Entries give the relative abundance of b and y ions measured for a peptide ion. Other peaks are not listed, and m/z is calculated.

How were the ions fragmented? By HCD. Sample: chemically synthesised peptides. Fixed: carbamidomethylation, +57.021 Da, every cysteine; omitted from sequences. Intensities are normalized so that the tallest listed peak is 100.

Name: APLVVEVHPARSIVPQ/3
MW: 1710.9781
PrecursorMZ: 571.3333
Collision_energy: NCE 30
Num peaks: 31
147.08 9 y1
169.10 31 b2
244.13 100 y2
282.18 16 b3
343.20 5 y3
381.25 7 b4
423.25 2 b8++
434.26 5 y8++
480.32 2 b5
502.79 8 y9++
543.31 1 y5
552.32 5 y10++
585.34 1 b11++
609.36 3 b6
616.84 4 y11++
628.86 4 b12++
666.38 24 y12++
685.40 6 b13++
699.41 17 y6
708.43 4 b7
715.91 30 y13++
734.94 10 b14++
770.45 1 y7
772.45 24 y14++
820.98 3 y15++
845.49 2 b8
867.50 34 y8
1004.56 7 y9
1103.63 1 y10
1232.67 1 y11
1331.74 1 y12

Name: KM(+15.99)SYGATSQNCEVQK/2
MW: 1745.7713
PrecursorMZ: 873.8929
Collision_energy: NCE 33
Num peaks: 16
147.11 37 y1
275.17 47 y2
276.14 36 b2
374.24 42 y3
503.28 30 y4
654.29 30 b6
663.31 37 y5
777.36 67 y6
992.45 74 y8
1093.49 70 y9
1164.53 32 y10
1221.55 100 y11
1373.55 29 b12
1384.62 48 y12
1471.65 87 y13
1472.61 34 b13

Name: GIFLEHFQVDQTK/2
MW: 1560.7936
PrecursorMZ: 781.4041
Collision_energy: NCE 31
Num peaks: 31
147.11 32 y1
171.11 24 b2
248.16 47 y2
318.18 100 b3
376.22 23 y3
431.27 12 b4
486.75 1 b8++
491.25 41 y4
501.75 44 y8++
560.31 6 b5
566.28 16 y9++
590.31 27 y5
593.80 1 b10++
622.82 27 y10++
657.83 1 b11++
696.35 56 y11++
697.37 32 b6
708.35 1 b12++
718.37 34 y6
752.89 3 y12++
844.44 27 b7
865.44 68 y7
972.49 27 b8
1002.50 77 y8
1071.56 20 b9
1131.54 49 y9
1186.59 32 b10
1244.63 22 y10
1314.65 12 b11
1391.70 12 y11
1415.70 3 b12

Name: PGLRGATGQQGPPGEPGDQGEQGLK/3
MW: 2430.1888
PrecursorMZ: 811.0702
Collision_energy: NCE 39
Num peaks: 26
147.11 15 y1
155.08 45 b2
260.20 8 y2
317.22 13 y3
419.73 16 b9++
424.27 8 b4
445.28 19 y4
483.76 6 b10++
512.27 9 b11++
514.75 16 y10++
552.33 8 b6
574.32 8 y5
631.34 26 y6
656.31 6 y13++
704.84 15 y14++
710.39 20 b8
759.40 24 y7
838.45 41 b9
874.43 13 y8
931.45 26 y9
966.51 25 b10
1023.53 62 b11
1028.50 100 y10
1214.56 7 y12
1311.62 20 y13
1408.67 9 y14

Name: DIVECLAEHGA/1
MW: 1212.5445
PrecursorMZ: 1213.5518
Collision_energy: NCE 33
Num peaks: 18
147.08 1 y2
229.12 26 b2
284.14 100 y3
328.19 23 b3
413.18 24 y4
457.23 21 b4
484.22 31 y5
597.30 15 y6
617.26 21 b5
730.34 15 b6
757.33 16 y7
801.38 18 b7
886.37 9 y8
930.42 9 b8
985.44 5 y9
1067.48 14 b9
1098.52 3 y10
1124.50 8 b10

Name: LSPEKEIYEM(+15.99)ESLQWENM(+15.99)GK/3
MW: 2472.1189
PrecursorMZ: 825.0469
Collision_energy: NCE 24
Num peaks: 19
147.11 6 y1
201.12 45 b2
204.13 17 y2
351.17 11 y3
390.67 6 y6++
465.21 36 y4
594.26 57 y5
683.32 9 b11++
726.83 8 b12++
780.33 100 y6
783.37 7 b13++
908.39 60 y7
940.44 12 b15++
960.50 14 b8
1021.48 26 y8
1089.55 21 b9
1108.51 23 y9
1137.01 41 y18++
1237.55 12 y10

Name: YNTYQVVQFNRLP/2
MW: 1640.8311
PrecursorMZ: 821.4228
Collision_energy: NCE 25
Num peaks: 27
116.07 24 y1
229.15 18 y2
278.11 62 b2
379.16 51 b3
385.26 21 y3
499.30 38 y4
542.22 11 b4
550.81 3 y9++
632.35 2 y10++
646.37 62 y5
670.28 22 b5
682.87 4 y11++
707.35 69 b11++
763.89 41 b12++
769.35 30 b6
774.43 89 y6
868.42 18 b7
873.49 100 y7
972.56 60 y8
996.48 10 b8
1100.62 58 y9
1143.55 4 b9
1257.59 2 b10
1263.68 22 y10
1364.73 15 y11
1413.69 8 b11
1526.78 7 b12

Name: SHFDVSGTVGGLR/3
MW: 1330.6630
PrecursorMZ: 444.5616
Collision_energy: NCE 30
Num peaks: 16
175.12 11 y1
225.10 22 b2
251.16 2 y5++
288.20 2 y2
345.22 11 y3
372.17 6 b3
402.25 100 y4
487.19 18 b4
501.31 25 y5
586.26 17 b5
602.36 4 y6
659.38 6 y7
673.29 5 b6
730.32 5 b7
746.42 1 y8
831.36 7 b8

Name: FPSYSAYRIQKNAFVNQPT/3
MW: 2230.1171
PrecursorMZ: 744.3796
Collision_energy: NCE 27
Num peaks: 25
120.07 4 y1
217.12 100 y2
245.13 10 b2
332.16 5 b3
345.18 3 y3
459.22 1 y4
486.73 1 b8++
495.22 2 b4
607.30 2 b10++
653.29 2 b6
671.35 2 b11++
728.37 2 b12++
763.89 5 b13++
837.43 7 b14++
868.96 5 y15++
886.96 12 b15++
890.44 2 y8
943.98 14 b16++
950.49 5 y16++
972.46 3 b8
994.01 14 y17++
1008.01 29 b17++
1042.53 4 y18++
1085.54 2 b9
1213.60 6 b10

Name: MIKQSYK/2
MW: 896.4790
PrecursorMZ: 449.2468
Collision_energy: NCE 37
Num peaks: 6
147.11 100 y1
310.18 10 y2
397.21 25 y3
525.27 23 y4
653.36 40 y5
766.45 16 y6

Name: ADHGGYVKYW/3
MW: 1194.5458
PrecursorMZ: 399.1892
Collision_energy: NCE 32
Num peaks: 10
191.08 5 b4++
205.10 55 y1
324.13 34 b3
368.16 93 y2
381.15 22 b4
438.17 100 b5
496.26 78 y3
595.32 18 y4
601.24 88 b6
700.30 18 b7

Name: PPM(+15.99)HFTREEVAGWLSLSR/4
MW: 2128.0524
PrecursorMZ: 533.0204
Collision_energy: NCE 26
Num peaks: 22
175.12 3 y1
231.64 6 y4++
262.15 13 y2
288.18 7 y5++
375.24 17 y3
414.20 1 b10+++
437.88 1 b11+++
445.25 2 y8++
456.88 1 b12+++
462.27 100 y4
518.91 9 b13+++
571.26 4 b9++
575.35 27 y5
585.62 2 b15+++
620.79 8 b10++
656.31 13 b11++
684.82 65 b12++
777.86 58 b13++
818.45 3 y7
834.40 8 b14++
877.92 1 b15++
1368.64 1 b12

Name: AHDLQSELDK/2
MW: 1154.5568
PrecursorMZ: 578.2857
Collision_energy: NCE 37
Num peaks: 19
147.11 25 y1
209.10 100 b2
262.14 36 y2
324.13 41 b3
326.66 1 b6++
375.22 24 y3
437.21 12 b4
504.27 7 y4
542.77 30 y9++
565.27 9 b5
591.30 23 y5
652.30 4 b6
719.36 9 y6
781.35 8 b7
832.44 19 y7
894.43 1 b8
947.47 48 y8
1009.46 2 b9
1084.53 1 y9